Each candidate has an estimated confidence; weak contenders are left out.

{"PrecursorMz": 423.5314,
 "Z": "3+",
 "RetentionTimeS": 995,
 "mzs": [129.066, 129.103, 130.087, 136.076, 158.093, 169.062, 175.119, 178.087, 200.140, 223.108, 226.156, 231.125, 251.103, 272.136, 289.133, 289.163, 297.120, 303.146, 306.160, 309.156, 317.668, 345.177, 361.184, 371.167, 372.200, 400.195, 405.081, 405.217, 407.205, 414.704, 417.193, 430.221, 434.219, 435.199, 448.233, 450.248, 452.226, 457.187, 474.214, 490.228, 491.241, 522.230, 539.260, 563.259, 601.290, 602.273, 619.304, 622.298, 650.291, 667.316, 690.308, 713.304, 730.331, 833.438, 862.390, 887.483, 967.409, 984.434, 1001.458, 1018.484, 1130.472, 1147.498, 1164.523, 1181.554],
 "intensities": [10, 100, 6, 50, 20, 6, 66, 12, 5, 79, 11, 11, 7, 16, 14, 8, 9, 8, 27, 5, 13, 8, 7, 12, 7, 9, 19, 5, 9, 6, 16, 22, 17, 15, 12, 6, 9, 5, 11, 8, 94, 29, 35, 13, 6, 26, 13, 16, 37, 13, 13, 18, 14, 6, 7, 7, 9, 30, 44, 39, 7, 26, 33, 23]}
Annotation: 491.241 y4, 223.108 a2, 175.119 y1, 136.076 Imm-Y, 1001.458 y8-NH3, 1018.484 y8, 650.291 b5, 1164.523 y9-NH3, 522.230 b4, 306.160 y2, 602.273 y5-NH3, 1181.554 y9, 158.093 y1-NH3, 434.219 y3, 417.193 y3-NH3, 272.136 RD internal, 622.298 a5, 435.199 YRD internal, 730.331 y6-NH3, 289.133 y2-NH3, 619.304 y5, 563.259 YRDQ internal, 474.214 y4-NH3, 407.205 b3, 400.195 RDQ internal, 862.390 y7, 251.103 b2
Likeliest peptide: SYRDQQGQMR
Reliability: very strong
Competing matches: none in contention
Elemental formula: C50H81N19O18S
Monoisotopic mass: 1267.5728 Da
Precursor error: -0.3 ppm
Share of listed intensity explained: 60%
Bonds covered: 9 of 9
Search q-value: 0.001
Protein match: Transcription factor RelB (RELB, Q01201)
Protein's organism: Homo sapiens
Precursor neutral mass: 1267.572 Da
Residues the ladder does not order: none

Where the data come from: The sample comes from Homo sapiens. The sample: material: lung tumor tissue; clinical group: non-small cell lung carcinoma; extract: MHC class I immunoprecipitation (W6/32), eluted peptides. Measurement was carried out with no protease digestion. The instrument used was orbitrap.